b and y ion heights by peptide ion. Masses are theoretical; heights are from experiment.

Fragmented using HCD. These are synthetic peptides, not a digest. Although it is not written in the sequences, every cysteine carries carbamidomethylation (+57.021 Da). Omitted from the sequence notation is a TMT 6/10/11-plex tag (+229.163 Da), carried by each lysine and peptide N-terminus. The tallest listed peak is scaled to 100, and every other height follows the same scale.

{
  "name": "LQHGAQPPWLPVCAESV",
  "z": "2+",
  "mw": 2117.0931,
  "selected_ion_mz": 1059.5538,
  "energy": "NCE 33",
  "peaks": [[205.118, 1, "y2"], [334.161, 2, "y3"], [343.254, 6, "b1"], [471.313, 7, "b2"], [529.801, 3, "b8^2"], [565.229, 8, "y5"], [608.372, 10, "b3"], [622.841, 16, "b9^2"], [665.393, 11, "b4"], [679.383, 27, "b10^2"], [727.909, 5, "b11^2"], [736.430, 17, "b5"], [761.350, 27, "y7"], [777.443, 4, "b12^2"], [857.458, 1, "b13^2"], [864.489, 100, "b6"], [874.434, 6, "y8"], [892.977, 1, "b14^2"], [957.498, 2, "b15^2"], [961.542, 6, "b7"], [1244.674, 15, "b9"], [1254.619, 13, "y11"], [1357.758, 30, "b10"], [1553.879, 1, "b12"]]
}

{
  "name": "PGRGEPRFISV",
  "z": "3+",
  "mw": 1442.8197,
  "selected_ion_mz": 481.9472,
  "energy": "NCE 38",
  "peaks": [[118.086, 30, "y1"], [205.118, 58, "y2"], [270.676, 4, "b3^2"], [299.187, 9, "b4^2"], [363.708, 100, "b5^2"], [412.235, 13, "b6^2"], [490.285, 8, "b7^2"], [563.820, 8, "b8^2"], [620.362, 11, "b9^2"], [621.372, 4, "y5"], [663.878, 2, "b10^2"], [718.425, 57, "y6"], [726.410, 4, "b5"], [904.489, 4, "y8"]]
}

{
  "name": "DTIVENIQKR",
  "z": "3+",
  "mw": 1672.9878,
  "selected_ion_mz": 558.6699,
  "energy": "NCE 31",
  "peaks": [[175.119, 6, "y1"], [266.692, 1, "y2^2"], [345.197, 4, "b1"], [387.263, 1, "y4^2"], [444.285, 14, "y5^2"], [446.245, 3, "b2"], [558.340, 88, "y7^2"], [559.329, 100, "b3"], [614.882, 3, "y8^2"], [658.397, 9, "b4"], [660.435, 1, "y3"], [665.406, 16, "y9^2"], [750.445, 14, "b9^2"], [787.440, 13, "b5"], [901.483, 9, "b6"], [1014.567, 1, "b7"], [1115.673, 1, "y7"]]
}

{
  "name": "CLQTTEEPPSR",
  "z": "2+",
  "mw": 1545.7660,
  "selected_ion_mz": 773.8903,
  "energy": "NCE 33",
  "peaks": [[175.119, 12, "y1"], [390.201, 19, "b1"], [456.257, 100, "y4"], [503.285, 6, "b2"], [585.299, 12, "y5"], [631.344, 12, "b3"], [732.391, 6, "b4"], [916.437, 6, "y8"], [962.481, 12, "b6"], [1091.524, 38, "b7"]]
}

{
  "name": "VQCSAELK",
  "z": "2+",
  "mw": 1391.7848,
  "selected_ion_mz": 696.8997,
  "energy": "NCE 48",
  "peaks": [[329.239, 100, "b1"], [376.276, 72, "y1"], [457.297, 50, "b2"], [489.360, 42, "y2"], [617.328, 23, "b3"], [618.402, 13, "y3"], [689.440, 8, "y4"], [704.360, 28, "b4"], [775.397, 19, "b5"], [776.472, 6, "y5"], [904.440, 21, "b6"], [936.502, 5, "y6"], [1017.524, 2, "b7"], [1064.561, 3, "y7"]]
}

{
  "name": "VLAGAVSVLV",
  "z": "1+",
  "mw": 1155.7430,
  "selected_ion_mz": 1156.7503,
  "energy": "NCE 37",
  "peaks": [[231.170, 15, "y2"], [329.239, 100, "b1"], [330.239, 32, "y3"], [442.323, 73, "b2"], [513.360, 47, "b3"], [570.381, 68, "b4"], [641.418, 80, "b5"], [740.487, 31, "b6"], [827.519, 30, "b7"], [828.519, 62, "y9"], [926.587, 4, "b8"]]
}

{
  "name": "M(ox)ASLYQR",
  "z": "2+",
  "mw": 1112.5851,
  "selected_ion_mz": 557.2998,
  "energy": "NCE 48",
  "peaks": [[175.119, 100, "y1"], [303.178, 11, "y2"], [377.206, 7, "b1"], [448.243, 6, "b2"], [466.241, 12, "y3"], [535.275, 14, "b3"], [579.325, 26, "y4"], [648.359, 8, "b4"], [666.357, 22, "y5"], [737.394, 63, "y6"]]
}

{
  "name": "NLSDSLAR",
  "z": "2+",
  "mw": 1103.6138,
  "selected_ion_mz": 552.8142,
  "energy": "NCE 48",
  "peaks": [[175.119, 100, "y1"], [246.156, 11, "y2"], [344.213, 58, "b1"], [359.240, 6, "y3"], [446.272, 69, "y4"], [457.297, 23, "b2"], [544.329, 13, "b3"], [561.299, 3, "y5"], [648.331, 5, "y6"], [659.356, 75, "b4"], [746.388, 28, "b5"], [761.415, 4, "y7"], [859.472, 3, "b6"]]
}

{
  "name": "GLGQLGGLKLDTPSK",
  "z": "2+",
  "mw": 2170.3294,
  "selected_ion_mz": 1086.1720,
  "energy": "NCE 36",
  "peaks": [[287.192, 13, "b1"], [376.276, 37, "y1"], [400.276, 15, "b2"], [457.297, 10, "b3"], [463.308, 4, "y2"], [560.361, 58, "y3"], [585.356, 40, "b4"], [623.892, 4, "y7^2"], [641.916, 9, "b9^2"], [661.408, 100, "y4"], [680.434, 3, "y8^2"], [698.440, 26, "b5"], [708.945, 7, "y9^2"], [737.456, 16, "y10^2"], [755.461, 18, "b6"], [755.971, 68, "b11^2"], [776.435, 19, "y5"], [793.998, 7, "y11^2"], [806.495, 10, "b12^2"], [812.483, 15, "b7"], [858.027, 3, "y12^2"], [886.538, 10, "y13^2"], [889.519, 17, "y6"], [925.567, 15, "b8"], [943.080, 7, "y14^2"], [1246.777, 13, "y7"], [1282.825, 26, "b9"], [1359.861, 4, "y8"], [1395.909, 11, "b10"], [1416.883, 5, "y9"], [1473.904, 16, "y10"], [1510.936, 64, "b11"], [1586.988, 5, "y11"], [1611.983, 11, "b12"], [1772.068, 3, "y13"]]
}

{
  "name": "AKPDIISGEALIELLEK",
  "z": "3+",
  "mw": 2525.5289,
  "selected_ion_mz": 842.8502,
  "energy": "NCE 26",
  "peaks": [[329.736, 2, "b2^2"], [376.276, 25, "y1"], [435.776, 34, "b4^2"], [487.310, 3, "y6^2"], [492.318, 5, "b5^2"], [505.318, 48, "y2"], [548.860, 14, "b6^2"], [592.376, 8, "b7^2"], [618.402, 42, "y3"], [620.887, 5, "b8^2"], [658.465, 2, "b2"], [685.408, 22, "b9^2"], [720.927, 58, "b10^2"], [731.486, 29, "y4"], [777.469, 100, "b11^2"], [834.011, 68, "b12^2"], [860.529, 46, "y5"], [870.545, 2, "b4"], [898.532, 86, "b13^2"], [955.074, 60, "b14^2"], [973.613, 25, "y6"], [1011.616, 32, "b15^2"], [1076.137, 18, "b16^2"], [1086.697, 9, "y7"], [1096.713, 3, "b6"], [1157.734, 5, "y8"], [1343.798, 2, "y10"], [1369.809, 2, "b9"], [1430.830, 3, "y11"], [1440.846, 2, "b10"], [1553.930, 3, "b11"], [1656.999, 5, "y13"]]
}

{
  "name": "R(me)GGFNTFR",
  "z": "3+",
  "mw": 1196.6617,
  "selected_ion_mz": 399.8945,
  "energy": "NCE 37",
  "peaks": [[175.119, 100, "y1"], [200.647, 9, "b1^2"], [257.669, 6, "b3^2"], [322.187, 33, "y2"], [331.203, 21, "b4^2"], [388.224, 100, "b5^2"], [400.287, 3, "b1"], [423.235, 35, "y3"], [438.748, 27, "b6^2"], [537.278, 38, "y4"], [661.398, 5, "b4"], [684.346, 5, "y5"], [741.368, 7, "y6"], [775.441, 15, "b5"], [798.389, 20, "y7"], [876.489, 6, "b6"]]
}